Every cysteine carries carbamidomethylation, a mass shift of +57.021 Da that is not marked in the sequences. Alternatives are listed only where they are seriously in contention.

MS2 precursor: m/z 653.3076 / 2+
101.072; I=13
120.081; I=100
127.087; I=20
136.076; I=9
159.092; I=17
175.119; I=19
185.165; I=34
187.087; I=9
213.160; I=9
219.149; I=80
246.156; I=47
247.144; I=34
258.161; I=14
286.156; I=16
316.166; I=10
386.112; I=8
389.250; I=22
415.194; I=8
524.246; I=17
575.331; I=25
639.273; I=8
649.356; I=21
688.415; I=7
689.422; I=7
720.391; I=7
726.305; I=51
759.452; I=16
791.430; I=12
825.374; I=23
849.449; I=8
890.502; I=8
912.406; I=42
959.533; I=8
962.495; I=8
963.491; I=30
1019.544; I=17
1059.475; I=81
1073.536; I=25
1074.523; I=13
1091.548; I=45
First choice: FVFSVSDYDAR
Match probability: 99%
Alternatives: -
Modified residues: none | Elemental formula: C60H84N14O19 | Precursor error: -2.3 ppm | Bonds covered: 8 of 10 | Residues the ladder does not order: F1-V2, Y8-D9
Assignments:
* 120.081 = imm(F)
* 136.076 = imm(Y)
* 175.119 = y1+
* 219.149 = a2+
* 246.156 = y2+
* 247.144 = b2+
* 524.246 = y4+
* 639.273 = y5+
* 726.305 = y6+
* 825.374 = y7+
* 912.406 = y8+
* 1059.475 = y9+

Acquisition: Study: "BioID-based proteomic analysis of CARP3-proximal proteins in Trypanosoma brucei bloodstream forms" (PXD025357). The material is from Trypanosoma brucei. Digested with trypsin. Spectrometer: Q Exactive. Multiply charged fragments may be listed at their singly charged m/z, since the data were charge-deconvoluted.